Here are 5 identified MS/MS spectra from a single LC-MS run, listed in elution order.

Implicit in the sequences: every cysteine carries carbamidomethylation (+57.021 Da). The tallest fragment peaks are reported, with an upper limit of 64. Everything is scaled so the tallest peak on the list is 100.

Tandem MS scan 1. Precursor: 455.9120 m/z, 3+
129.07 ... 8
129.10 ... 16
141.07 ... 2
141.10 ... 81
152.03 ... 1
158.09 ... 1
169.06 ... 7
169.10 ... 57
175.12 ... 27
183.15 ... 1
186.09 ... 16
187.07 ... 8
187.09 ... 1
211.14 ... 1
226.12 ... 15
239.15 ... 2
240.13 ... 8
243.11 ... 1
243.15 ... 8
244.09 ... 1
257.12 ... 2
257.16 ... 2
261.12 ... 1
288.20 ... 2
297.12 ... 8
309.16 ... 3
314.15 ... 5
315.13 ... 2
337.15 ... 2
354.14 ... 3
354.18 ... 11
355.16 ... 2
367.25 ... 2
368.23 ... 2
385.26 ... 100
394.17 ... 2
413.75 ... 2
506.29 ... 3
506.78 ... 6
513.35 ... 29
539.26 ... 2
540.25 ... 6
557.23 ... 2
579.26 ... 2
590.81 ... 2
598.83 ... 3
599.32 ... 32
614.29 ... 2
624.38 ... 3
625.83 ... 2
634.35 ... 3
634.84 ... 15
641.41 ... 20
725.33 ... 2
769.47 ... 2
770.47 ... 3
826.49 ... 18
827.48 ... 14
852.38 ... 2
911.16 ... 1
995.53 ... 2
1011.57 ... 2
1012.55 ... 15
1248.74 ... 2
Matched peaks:
175.12: y1
288.20: y2
385.26: y3
513.35: y4
641.41: y5
769.47: y6
826.49: y7
413.75: y7(2+)
1012.55: y9
506.78: y9(2+)
599.32: y11(2+)
634.84: y12(2+)
169.10: b2
226.12: b3
354.18: b4
725.33: b8
158.09: y1-NH3
367.25: y3-H2O
368.23: y3-NH3
624.38: y5-NH3
995.53: y9-NH3
337.15: b4-NH3
394.17: b5-NH3
141.10: a2
129.07: int. AG
183.15: int. PL-CO
186.09: int. GQ
187.07: int. GQ[+0.9840]
211.14: int. PL
243.11: int. GQG
244.09: int. GQ[+0.9840]G
257.12: int. QQ
257.16: int. QK
314.15: int. GQQ
315.13: int. QGQ[+0.9840]
Proposed peptides: {"PAGQGQ[+0.9840]GQQKPLR": "95%"}
Chemical formula: C57H96N20O19
Error: -1.4 ppm
Bond coverage: 11 of 12
Species: Homo sapiens
Precursor neutral mass: 1364.714 Da

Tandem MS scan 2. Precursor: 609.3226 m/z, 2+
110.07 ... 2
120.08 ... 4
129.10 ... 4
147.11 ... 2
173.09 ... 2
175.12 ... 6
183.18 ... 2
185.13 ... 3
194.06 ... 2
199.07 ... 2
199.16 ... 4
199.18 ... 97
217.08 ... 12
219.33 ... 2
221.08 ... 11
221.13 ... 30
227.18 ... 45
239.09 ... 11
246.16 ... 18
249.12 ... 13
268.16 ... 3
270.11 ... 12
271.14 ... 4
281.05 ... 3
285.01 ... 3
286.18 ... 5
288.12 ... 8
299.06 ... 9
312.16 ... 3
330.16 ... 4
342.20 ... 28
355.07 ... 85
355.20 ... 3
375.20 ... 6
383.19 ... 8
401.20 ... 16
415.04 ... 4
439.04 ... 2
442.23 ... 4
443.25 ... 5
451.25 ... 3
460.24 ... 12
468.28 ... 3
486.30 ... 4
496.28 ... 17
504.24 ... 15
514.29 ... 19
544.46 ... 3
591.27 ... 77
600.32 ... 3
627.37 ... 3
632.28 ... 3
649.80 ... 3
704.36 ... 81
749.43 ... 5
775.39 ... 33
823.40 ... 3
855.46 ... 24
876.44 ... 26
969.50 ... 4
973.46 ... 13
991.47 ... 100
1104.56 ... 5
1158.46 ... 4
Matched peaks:
175.12: y1
246.16: y2
375.20: y3
504.24: y4
591.27: y5
704.36: y6
775.39: y7
876.44: y8
991.47: y9
1104.56: y10
227.18: b2
342.20: b3
443.25: b4
514.29: b5
627.37: b6
973.46: y9-H2O
496.28: b5-H2O
199.18: a2
486.30: a5
600.32: prec-H2O(2+)
173.09: int. TA
185.13: int. AI
199.07: int. DT-H2O
217.08: int. DT
268.16: int. TAI-H2O
270.11: int. DTA-H2O
286.18: int. TAI
288.12: int. DTA
312.16: int. LDT-H2O
330.16: int. LDT
401.20: int. LDTA
Proposed peptides: {"LLDTAISEEAR": "99%"}
Chemical formula: C51H88N14O20
Error: +0.6 ppm
Bond coverage: 10 of 10
Species: Homo sapiens
Precursor neutral mass: 1216.631 Da

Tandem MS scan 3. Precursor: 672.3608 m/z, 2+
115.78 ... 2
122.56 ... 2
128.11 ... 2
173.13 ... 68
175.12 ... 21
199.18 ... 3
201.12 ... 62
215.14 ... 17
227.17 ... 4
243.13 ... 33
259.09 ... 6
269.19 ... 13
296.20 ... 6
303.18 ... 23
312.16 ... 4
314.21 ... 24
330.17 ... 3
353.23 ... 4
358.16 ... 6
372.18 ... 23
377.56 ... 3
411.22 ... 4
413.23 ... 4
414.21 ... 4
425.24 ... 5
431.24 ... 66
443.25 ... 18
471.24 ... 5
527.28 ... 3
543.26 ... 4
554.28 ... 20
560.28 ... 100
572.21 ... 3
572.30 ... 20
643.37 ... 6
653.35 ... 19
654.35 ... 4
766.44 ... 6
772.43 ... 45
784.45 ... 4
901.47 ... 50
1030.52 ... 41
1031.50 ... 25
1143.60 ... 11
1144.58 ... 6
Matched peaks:
175.12: y1
303.18: y2
431.24: y3
560.28: y4
772.43: y6
901.47: y7
1030.52: y8
1143.60: y9
201.12: b2
314.21: b3
443.25: b4
572.30: b5
784.45: b7
413.23: y3-H2O
414.21: y3-NH3
296.20: b3-H2O
425.24: b4-H2O
554.28: b5-H2O
653.35: b6-H2O
766.44: b7-H2O
173.13: a2
199.18: int. LL-CO
215.14: int. LE-CO
227.17: int. LL
243.13: int. LE
259.09: int. EE
358.16: int. EEV
372.18: int. LEE
471.24: int. LEEV
Proposed peptides: {"SLLEEVLEQQR": "99%"}
Chemical formula: C57H98N16O21
Error: -1.6 ppm
Bond coverage: 8 of 10
Species: Homo sapiens
Precursor neutral mass: 1342.707 Da

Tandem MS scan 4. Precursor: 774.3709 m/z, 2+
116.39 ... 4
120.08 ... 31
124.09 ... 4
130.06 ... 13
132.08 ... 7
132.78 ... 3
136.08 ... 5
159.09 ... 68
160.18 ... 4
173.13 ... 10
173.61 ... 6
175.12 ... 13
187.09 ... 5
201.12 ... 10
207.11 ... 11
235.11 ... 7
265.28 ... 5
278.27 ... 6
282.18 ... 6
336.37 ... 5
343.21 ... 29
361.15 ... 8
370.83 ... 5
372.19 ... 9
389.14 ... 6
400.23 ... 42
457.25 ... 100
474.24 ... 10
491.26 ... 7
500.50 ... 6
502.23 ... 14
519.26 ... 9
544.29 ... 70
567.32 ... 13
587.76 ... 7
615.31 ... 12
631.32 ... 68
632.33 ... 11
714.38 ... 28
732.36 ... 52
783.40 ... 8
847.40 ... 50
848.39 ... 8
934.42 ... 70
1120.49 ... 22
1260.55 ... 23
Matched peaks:
175.12: y1
343.21: y3
400.23: y4
457.25: y5
544.29: y6
631.32: y7
732.36: y8
847.40: y9
934.42: y10
1120.49: y11
1260.55: y13-H2O
389.14: int. WSD
159.09: Imm-W
Proposed peptides: {"[+43.0058]-LLGTWSDTSSGGPAR": "99%"}
Chemical formula: C65H102N20O24
Error: -6.7 ppm
Bond coverage: 10 of 14
Species: Homo sapiens
Precursor neutral mass: 1546.727 Da

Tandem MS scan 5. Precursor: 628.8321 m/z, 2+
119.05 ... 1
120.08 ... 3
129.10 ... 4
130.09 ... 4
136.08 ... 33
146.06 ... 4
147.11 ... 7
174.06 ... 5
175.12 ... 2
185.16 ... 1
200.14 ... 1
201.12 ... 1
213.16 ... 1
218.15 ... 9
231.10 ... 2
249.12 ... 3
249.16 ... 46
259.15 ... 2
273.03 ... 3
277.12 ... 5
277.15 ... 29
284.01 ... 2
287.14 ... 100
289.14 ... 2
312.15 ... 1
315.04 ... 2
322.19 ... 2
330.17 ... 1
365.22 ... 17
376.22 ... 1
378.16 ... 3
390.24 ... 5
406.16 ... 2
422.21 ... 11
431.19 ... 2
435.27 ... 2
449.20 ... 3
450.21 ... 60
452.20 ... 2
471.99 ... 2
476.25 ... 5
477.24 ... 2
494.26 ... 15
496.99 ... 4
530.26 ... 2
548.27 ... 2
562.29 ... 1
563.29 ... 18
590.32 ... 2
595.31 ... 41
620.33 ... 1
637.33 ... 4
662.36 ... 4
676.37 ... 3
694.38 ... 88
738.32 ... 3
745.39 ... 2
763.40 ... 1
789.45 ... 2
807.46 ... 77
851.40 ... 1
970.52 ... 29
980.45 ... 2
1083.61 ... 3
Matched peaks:
147.11: y1
218.15: y2
365.22: y3
494.26: y4
595.31: y5
694.38: y6
807.46: y7
970.52: y8
1083.61: y9
174.06: b1
287.14: b2
450.21: b3
563.29: b4
662.36: b5
763.40: b6
129.10: y1-H2O
130.09: y1-NH3
200.14: y2-H2O
201.12: y2-NH3
476.25: y4-H2O
477.24: y4-NH3
676.37: y6-H2O
789.45: y7-H2O
745.39: b6-H2O
146.06: a1
259.15: a2
422.21: a3
185.16: int. IV-CO
213.16: int. IV
231.10: int. TE
249.12: int. EF-CO
249.16: int. LY-CO
277.12: int. EF
277.15: int. LY
312.15: int. VTE-H2O
330.17: int. VTE
376.22: int. YIV
378.16: int. TEF
390.24: int. LYI
120.08: Imm-F
136.08: Imm-Y
Proposed peptides: {"[+42.0106]-MLYIVTEFAK": "99%"}
Chemical formula: C60H93N11O16S
Error: -2.1 ppm
Bond coverage: 9 of 9
Species: Homo sapiens
Precursor neutral mass: 1255.650 Da

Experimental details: Origin (species): Homo sapiens. For these spectra the fragmentation method was HCD.